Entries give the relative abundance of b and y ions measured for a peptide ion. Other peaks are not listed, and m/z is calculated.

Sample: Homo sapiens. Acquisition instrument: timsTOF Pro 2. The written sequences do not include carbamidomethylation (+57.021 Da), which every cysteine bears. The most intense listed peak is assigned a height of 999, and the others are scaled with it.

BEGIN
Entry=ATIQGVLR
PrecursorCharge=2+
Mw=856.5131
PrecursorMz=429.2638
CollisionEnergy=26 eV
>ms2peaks
286.176;38 b3
288.203;64 y2
387.271;39 y3
414.235;40 b4
444.293;637 y4
471.256;62 b5
570.325;8 b6
572.352;999 y5
683.409;16 b7
685.436;609 y6
786.483;35 y7
END

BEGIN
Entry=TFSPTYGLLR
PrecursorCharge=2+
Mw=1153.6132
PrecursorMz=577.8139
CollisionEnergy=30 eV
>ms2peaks
249.123;84 b2
288.203;48 y2
336.155;71 b3
401.287;27 y3
433.208;65 b4
458.309;357 y4
534.256;38 b5
621.372;215 y5
697.319;50 b6
722.420;252 y6
754.341;55 b7
819.472;999 y7
867.425;48 b8
906.504;480 y8
1053.573;55 y9
END

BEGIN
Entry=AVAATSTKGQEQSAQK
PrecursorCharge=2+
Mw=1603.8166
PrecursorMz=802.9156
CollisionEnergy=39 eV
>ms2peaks
242.150;597 b3
275.171;521 y2
313.187;999 b4
414.235;858 b5
433.241;999 y4
561.299;739 y5
690.342;304 y6
875.422;109 y8
915.489;500 b10
1003.517;673 y9
1044.532;380 b11
1104.564;586 y10
1172.591;282 b12
1191.596;565 y11
1259.623;554 b13
1330.660;109 b14
1363.681;489 y13
END

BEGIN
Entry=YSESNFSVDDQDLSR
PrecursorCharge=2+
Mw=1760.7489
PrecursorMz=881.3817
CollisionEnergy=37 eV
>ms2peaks
490.262;434 y4
728.289;676 b6
733.348;363 y6
848.374;949 y7
947.443;101 y8
1034.475;999 y9
1181.543;394 y10
1295.586;242 y11
1382.618;242 y12
END

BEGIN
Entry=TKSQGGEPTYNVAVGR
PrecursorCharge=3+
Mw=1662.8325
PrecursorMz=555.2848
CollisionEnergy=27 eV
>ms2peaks
232.140;171 y2
308.182;103 y6^2+
317.182;82 b3
331.209;207 y3
389.714;210 y7^2+
393.193;48 b8^2+
402.246;999 y4
443.717;212 b9^2+
445.241;257 b4
488.764;302 y9^2+
501.314;608 y5
502.262;79 b5
525.249;190 b10^2+
553.285;89 y10^2+
559.283;100 b6
582.270;412 b11^2+
610.307;123 y12^2+
615.357;990 y6
631.804;266 b12^2+
667.323;121 b13^2+
688.326;453 b7
717.852;82 y14^2+
778.421;370 y7
785.379;142 b8
879.468;162 y8
886.427;353 b9
976.521;140 y9
1049.490;120 b10
1163.533;103 b11
END

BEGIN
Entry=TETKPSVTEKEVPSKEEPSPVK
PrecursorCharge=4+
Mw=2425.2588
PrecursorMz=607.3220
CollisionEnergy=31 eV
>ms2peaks
231.098;454 b2
332.145;80 b3
343.234;149 y3
430.266;172 y4
457.253;413 y8^2+
460.240;316 b4
500.769;258 y9^2+
527.319;333 y5
549.295;999 y10^2+
551.293;408 b10^2+
598.830;379 y11^2+
615.814;488 b11^2+
644.325;264 b6
656.361;356 y6
663.351;304 y12^2+
665.348;436 b12^2+
713.875;350 b13^2+
727.398;425 y13^2+
743.393;310 b7
757.391;517 b14^2+
785.404;373 y7
791.920;718 y14^2+
842.444;385 y15^2+
844.441;281 b8
891.978;57 y16^2+
913.499;258 y8
935.494;230 y17^2+
950.481;321 b17^2+
973.484;379 b9
984.020;614 y18^2+
1000.531;373 y9
1042.523;230 b19^2+
1097.584;212 y10
1098.592;235 y20^2+
1196.652;339 y11
1329.690;57 b12
END

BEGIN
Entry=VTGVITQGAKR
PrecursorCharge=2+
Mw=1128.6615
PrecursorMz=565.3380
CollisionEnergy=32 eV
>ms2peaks
258.145;245 b3
303.214;75 y2
357.213;200 b4
374.251;131 y3
431.272;248 y4
470.297;161 b5
559.331;206 y5
571.345;158 b6
660.379;775 y6
699.404;191 b7
756.425;224 b8
773.463;999 y7
827.462;116 b9
872.531;209 y8
929.553;409 y9
1030.600;72 y10
END

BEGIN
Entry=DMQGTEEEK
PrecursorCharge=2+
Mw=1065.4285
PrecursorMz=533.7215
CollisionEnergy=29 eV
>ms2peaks
247.075;282 b2
276.155;221 y2
375.133;400 b3
405.198;269 y3
432.155;135 b4
533.202;96 b5
534.241;321 y4
635.288;200 y5
692.310;999 y6
820.368;530 y7
END

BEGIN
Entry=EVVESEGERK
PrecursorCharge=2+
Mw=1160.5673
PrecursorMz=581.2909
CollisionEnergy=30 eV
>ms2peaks
229.118;751 b2
328.187;435 b3
457.229;598 b4
489.278;85 y4
544.261;102 b5
618.321;273 y5
705.353;999 y6
834.395;478 y7
859.368;384 b8
933.464;615 y8
1032.532;418 y9
END